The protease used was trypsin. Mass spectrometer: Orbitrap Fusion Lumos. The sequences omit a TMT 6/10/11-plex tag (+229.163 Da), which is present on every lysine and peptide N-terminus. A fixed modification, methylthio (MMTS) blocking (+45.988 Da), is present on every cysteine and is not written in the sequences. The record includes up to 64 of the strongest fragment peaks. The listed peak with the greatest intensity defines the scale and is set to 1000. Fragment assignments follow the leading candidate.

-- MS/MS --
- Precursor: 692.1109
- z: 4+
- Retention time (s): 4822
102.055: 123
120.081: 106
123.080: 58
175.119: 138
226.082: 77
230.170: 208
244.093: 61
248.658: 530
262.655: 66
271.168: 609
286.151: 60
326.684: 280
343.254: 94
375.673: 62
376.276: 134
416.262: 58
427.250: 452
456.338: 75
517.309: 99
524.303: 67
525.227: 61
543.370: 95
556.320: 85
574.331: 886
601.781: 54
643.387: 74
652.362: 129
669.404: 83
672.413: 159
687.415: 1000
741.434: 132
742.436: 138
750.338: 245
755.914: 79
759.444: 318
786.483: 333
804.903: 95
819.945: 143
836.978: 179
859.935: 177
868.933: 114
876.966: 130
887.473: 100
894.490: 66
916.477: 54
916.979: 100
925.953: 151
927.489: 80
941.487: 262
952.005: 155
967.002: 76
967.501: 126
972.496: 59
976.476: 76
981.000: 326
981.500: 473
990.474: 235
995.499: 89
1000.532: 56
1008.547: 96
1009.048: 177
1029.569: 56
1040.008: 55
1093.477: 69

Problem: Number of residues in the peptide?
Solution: It contains 22 residues.

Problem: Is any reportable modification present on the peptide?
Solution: Yep: phosphorylation on S3.

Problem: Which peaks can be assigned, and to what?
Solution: y1 +R (175.119) | y3 +LQ (416.262) | y4 +T (517.309) | y5 +G (574.331) | y6 +L (687.415) | y7 +V (786.483) | y9 +NE (1029.569) | y14 2+ (836.978) | y15 2+ +D (894.490) | y16 2+ +D (952.005) | y17 2+ +L (1008.547) | b3 +AGS(+79.97) (525.227) | b5 +PQ (750.338) | b8 +LDD (1093.477) | b12 2+ (804.903) | b13 2+ +Q (868.933) | b14 2+ +N (925.953) | b15 2+ +E (990.474) | b16 2+ +V (1040.008) | y2-NH3 (286.151) | y5-H2O (556.320) | y6-H2O (669.404) | b3-H3PO4 (427.250) | b4-H3PO4 (524.303) | b5-H3PO4 (652.362) | b8-H3PO4 (995.499) | b12-H3PO4 2+ (755.914) | b13-H3PO4 2+ (819.945) | b14-H3PO4 2+ (876.966) | b15-H3PO4 2+ (941.487) | NE-H2O internal (226.082) | NE internal (244.093) | imm. E (102.055) | imm. F (120.081) | cleaved tag (230.170) | y17 2+ M+1 (1009.048)

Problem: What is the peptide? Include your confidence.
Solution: AGS(+79.97)PQLDDIRVFQNEVLGTLQR
Match probability: 0.99

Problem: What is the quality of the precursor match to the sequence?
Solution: That is an error of +1.2 ppm, since the calculated m/z is 692.1101.

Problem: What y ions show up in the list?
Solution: y1, y3, y4, y5, y6, y7, y9, y14, y15, y16 and y17.

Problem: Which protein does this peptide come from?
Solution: Translation initiation factor eIF2B subunit epsilon (Eif2b5, Q8CHW4), residues 538 to 559.